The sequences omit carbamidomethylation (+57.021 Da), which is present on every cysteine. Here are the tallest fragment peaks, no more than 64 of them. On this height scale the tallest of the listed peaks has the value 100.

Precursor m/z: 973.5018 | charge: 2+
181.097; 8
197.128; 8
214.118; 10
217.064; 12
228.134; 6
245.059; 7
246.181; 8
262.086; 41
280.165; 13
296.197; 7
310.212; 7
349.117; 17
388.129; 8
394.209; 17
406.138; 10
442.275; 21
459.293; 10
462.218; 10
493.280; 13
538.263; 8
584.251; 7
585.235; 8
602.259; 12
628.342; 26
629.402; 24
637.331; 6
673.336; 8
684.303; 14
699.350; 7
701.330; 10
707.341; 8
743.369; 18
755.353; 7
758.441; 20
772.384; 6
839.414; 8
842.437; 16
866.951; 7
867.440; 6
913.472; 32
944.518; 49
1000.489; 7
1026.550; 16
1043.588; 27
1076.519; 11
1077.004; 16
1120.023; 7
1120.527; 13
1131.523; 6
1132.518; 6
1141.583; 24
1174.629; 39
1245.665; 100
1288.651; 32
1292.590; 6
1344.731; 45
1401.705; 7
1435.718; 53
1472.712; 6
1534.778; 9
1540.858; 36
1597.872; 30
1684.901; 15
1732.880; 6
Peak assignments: [(246.181, "y2 +VK"), (459.293, "y4 +NV"), (629.402, "y6 +GL"), (758.441, "y7 +E"), (944.518, "y8 +W"), (1043.588, "y9 +V"), (1174.629, "y10 +M"), (1245.665, "y11 +A"), (1344.731, "y12 +V"), (1540.858, "y14 +PV"), (1597.872, "y15 +G"), (1684.901, "y16 +S"), (262.086, "b2 +M[+15.9949]N"), (349.117, "b3 +S"), (406.138, "b4 +G"), (602.259, "b6 +PV"), (701.330, "b7 +V"), (245.059, "b2-NH3"), (388.129, "b4-H2O"), (538.263, "b6-CH4SO"), (584.251, "b6-H2O"), (585.235, "b6-NH3"), (637.331, "b7-CH4SO"), (684.303, "b7-NH3"), (673.336, "a7"), (197.128, "int PV"), (214.118, "int NV"), (228.134, "int LN"), (296.197, "int PVV")]
Best hit: M[+15.9949]NSGPVVAMVWEGLNVVK (almost certain, 99%)
Chemical formula: C86H140N22O25S2
Calculated monoisotopic mass: 1944.9801 Da
Error: +4.6 ppm
Matched intensity: 56%
Cleavages seen: 12 of 17
Order taken from the database: M1-N2, P5-V6, G13-L14, N15-V16, V17-K18

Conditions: Source species: Homo sapiens. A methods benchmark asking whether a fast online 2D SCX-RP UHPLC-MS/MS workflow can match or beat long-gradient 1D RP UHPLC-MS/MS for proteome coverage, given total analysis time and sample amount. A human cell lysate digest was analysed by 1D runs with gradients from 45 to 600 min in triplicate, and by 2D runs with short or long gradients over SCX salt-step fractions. Sample details: run type: fraction series; material: cell lysate tryptic digest; method: 2D SCX-RP UHPLC-MS/MS, long gradients; fraction: SCX 50 mM salt step. Fragmentation mode: HCD.